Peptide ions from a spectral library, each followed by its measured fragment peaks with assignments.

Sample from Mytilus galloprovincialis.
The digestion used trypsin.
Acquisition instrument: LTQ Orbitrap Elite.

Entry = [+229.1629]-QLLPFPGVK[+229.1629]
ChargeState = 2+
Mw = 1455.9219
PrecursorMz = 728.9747
# Ion m/z	INTENSITY	Ion
103.35	0.02
105.20	0.02
105.71	0.02
109.46	0.02
110.07	0.15
112.79	0.02
120.08	0.14	imm F
125.31	0.03
125.71	0.02
132.98	0.02
136.08	0.04
141.11	0.03
146.99	0.03
160.73	0.02
162.78	0.03
163.36	0.03
167.45	0.03
168.96	0.02
173.15	0.05
175.12	0.07
176.16	0.03
177.80	0.03
186.15	0.08
188.16	0.08
190.94	0.03
195.11	0.03
215.14	0.03
217.14	0.10
226.16	0.03
228.32	0.03
230.17	0.79	intact tag
236.19	0.03
245.13	0.05
248.18	0.14
253.24	0.73
253.26	0.64
254.15	0.04	internal-PGV
255.25	1.00
255.26	0.77
259.11	0.03
259.26	0.43
259.28	0.48
261.27	0.58
280.25	0.03
295.98	0.05
311.95	0.03
330.24	0.24	a1
349.04	0.03
358.23	0.65	b1
376.28	0.21	y1
380.73	0.03
392.77	0.03
399.66	0.03
414.69	0.03
442.91	0.03
443.32	0.12	a2
470.33	0.04
471.32	0.54	b2
472.30	0.05
474.31	0.06
475.35	0.06	y2
532.37	0.04	y3
556.41	0.10	a3
568.31	0.03
584.40	0.37	b3
611.29	0.03
629.42	0.63	y4
661.32	0.04
774.42	0.06
776.49	0.13	y5
786.06	0.04
814.01	0.04
814.36	0.04
818.88	0.05
825.21	0.05
834.35	0.04
841.02	0.04
863.38	0.05
873.54	0.34	y6
879.27	0.04
894.79	0.04
904.75	0.04
909.60	0.04
911.46	0.07
1008.42	0.06
1008.52	0.05
1176.75	0.05
1182.58	0.05
1190.22	0.06
1200.30	0.05
1264.95	0.05
1276.49	0.07
1412.65	0.07
1412.85	0.05
$$$$
Match confidence: confident

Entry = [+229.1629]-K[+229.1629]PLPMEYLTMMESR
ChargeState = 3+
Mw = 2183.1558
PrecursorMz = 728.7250
# Ion m/z	INTENSITY	Ion
104.05	0.05	imm M
110.07	0.04
112.09	0.03	imm R-NH3
116.07	0.03
120.08	0.14
136.08	0.16	imm Y
153.10	0.04
173.15	0.04
175.12	0.15	y1
183.15	0.06
186.15	0.03
188.16	0.10
199.22	0.03
201.11	0.09
205.10	0.03
211.14	0.03
217.13	0.06
229.10	0.08
230.17	1.00	intact tag
233.09	0.08
245.12	0.09	y2-NH3
247.20	0.06
248.18	0.03
251.25	0.52
253.25	0.62
255.25	0.63
255.26	0.50
257.25	0.77
259.26	0.70
259.27	0.56
261.09	0.08
261.27	0.82
262.15	0.23	y2
265.12	0.03
287.19	0.05
315.18	0.05
315.26	0.04
330.27	0.03
351.31	0.07
358.14	0.19	internal-PME
376.28	0.12
398.79	0.04
399.29	0.18	b3++
401.31	0.06
406.26	0.04
429.30	0.12
455.32	0.04
475.34	0.04
491.28	0.05
521.21	0.06	internal-PMEY
522.24	0.05	y4
559.43	0.31	a1
568.28	0.03	internal-PLPME
587.43	0.44	b1
598.23	0.10
610.35	0.05
611.44	0.04
638.35	0.04
638.41	0.05
645.38	0.03
653.27	0.07	y5
684.47	0.09	b2
737.41	0.03
754.32	0.25	y6
769.57	0.39	a3
797.36	0.07
797.56	0.07	b3
798.36	0.15
800.37	0.08
801.37	0.15
865.61	0.05
867.41	0.14	y7
933.50	0.05
955.48	0.22
981.59	0.03
997.66	0.04	a5
1023.49	0.03
1025.66	0.12	b5
1030.47	0.08	y8
1092.47	0.03
1093.47	0.08
1095.47	0.04
1096.49	0.08
1097.47	0.03
1115.60	0.03
1126.70	0.09
1141.49	0.05
1154.69	0.28
1159.51	0.15	y9
1290.55	0.09	y10
1291.53	0.06
1317.77	0.13	b7
1387.60	0.28	y11
1389.60	0.07
1597.70	0.10
1598.74	0.10
1599.71	0.04
1671.69	0.03
1873.83	0.04
2026.97	0.06
$$$$
Match confidence: confident